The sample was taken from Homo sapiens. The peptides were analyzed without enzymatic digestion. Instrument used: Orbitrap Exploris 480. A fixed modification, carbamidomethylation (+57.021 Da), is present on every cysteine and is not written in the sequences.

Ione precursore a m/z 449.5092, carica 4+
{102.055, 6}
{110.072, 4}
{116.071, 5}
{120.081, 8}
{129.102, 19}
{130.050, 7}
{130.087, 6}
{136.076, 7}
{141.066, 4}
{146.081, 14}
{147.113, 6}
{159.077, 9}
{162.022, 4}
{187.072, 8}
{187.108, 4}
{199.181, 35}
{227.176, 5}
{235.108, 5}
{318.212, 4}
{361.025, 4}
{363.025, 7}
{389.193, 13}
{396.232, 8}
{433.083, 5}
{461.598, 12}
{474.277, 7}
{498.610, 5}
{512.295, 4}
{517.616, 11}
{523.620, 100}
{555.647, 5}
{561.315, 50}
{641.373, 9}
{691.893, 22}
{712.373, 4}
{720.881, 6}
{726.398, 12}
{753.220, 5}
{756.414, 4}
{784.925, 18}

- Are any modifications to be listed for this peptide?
  No modification to report.

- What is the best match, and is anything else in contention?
    LLGETGKEKLPRYYK (99%)

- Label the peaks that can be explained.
  147.113 -> y1, 726.398 -> y5, 641.373 -> y10++, 691.893 -> y11++, 461.598 -> y11+++, 756.414 -> y12++, 784.925 -> y13++, 523.620 -> y13+++, 561.315 -> y14+++, 227.176 -> b2, 129.102 -> y1-H2O, 130.087 -> y1-NH3, 199.181 -> a2, 141.066 -> int TG-H2O, 159.077 -> int TG, 187.072 -> int GE, 102.055 -> imm E, 136.076 -> imm Y

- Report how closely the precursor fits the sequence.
  The error is +2.1 ppm relative to the theoretical m/z of 449.5083.

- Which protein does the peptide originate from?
  Small ribosomal subunit protein uS17 (RPS11, P62280), residues 24 to 38.

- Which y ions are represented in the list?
  y1, y5, y10, y11, y12, y13 and y14.